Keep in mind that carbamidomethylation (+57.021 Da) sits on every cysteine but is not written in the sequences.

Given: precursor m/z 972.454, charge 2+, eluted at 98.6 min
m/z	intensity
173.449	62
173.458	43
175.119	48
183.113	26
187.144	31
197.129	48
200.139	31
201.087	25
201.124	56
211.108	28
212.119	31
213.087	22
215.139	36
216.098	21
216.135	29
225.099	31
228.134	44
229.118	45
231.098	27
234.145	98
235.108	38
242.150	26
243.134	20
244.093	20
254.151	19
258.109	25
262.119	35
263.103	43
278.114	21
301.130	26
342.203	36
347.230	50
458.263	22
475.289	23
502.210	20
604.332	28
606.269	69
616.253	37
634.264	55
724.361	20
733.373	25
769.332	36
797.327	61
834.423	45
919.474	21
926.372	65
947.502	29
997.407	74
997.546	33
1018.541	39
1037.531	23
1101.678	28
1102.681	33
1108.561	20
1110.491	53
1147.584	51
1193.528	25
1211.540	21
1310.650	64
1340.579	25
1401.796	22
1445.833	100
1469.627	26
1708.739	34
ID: FDFSHYEALTEEQLSK
Est. probability: 0.99
Modified residues: none | Explained intensity: 65% | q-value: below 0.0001 | Neutral mass: 1942.893 Da | Order not shown by the fragments: F1-D2, F3-S4, S15-K16
Fragment matches:
183.113 → int. LS-H2O
187.144 → int. LT-CO
197.129 → int. LT-H2O
201.087 → int. EA
201.124 → int. LS
213.087 → int. TE-H2O
215.139 → int. LT
216.135 → y2-H2O
225.099 → int. SH
231.098 → int. TE
234.145 → y2
235.108 → a2
242.150 → int. QL
258.109 → int. EQ
263.103 → b2
301.130 → int. HY
347.230 → y3
458.263 → y4-NH3
475.289 → y4
604.332 → y5
606.269 → b10 2+
616.253 → b5-H2O
634.264 → b5
724.361 → y12 2+
733.373 → y6
769.332 → a6
797.327 → b6
834.423 → y7
926.372 → b7
947.502 → y8
997.407 → b8
1018.541 → y9
1110.491 → b9
1147.584 → y10
1193.528 → b10-H2O
1211.540 → b10
1310.650 → y11
1340.579 → b11
1469.627 → b12

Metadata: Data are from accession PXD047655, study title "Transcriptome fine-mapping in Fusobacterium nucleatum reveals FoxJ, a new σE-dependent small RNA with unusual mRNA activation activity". Organism of origin: Fusobacterium nucleatum subsp. nucleatum ATCC 23726. Sample conditions: strain: ATCC 23726; material: cells; genome: NZ_CP028109.1. Protease for the digest: trypsin. Acquisition details: instrument Orbitrap Fusion, fragmentation HCD.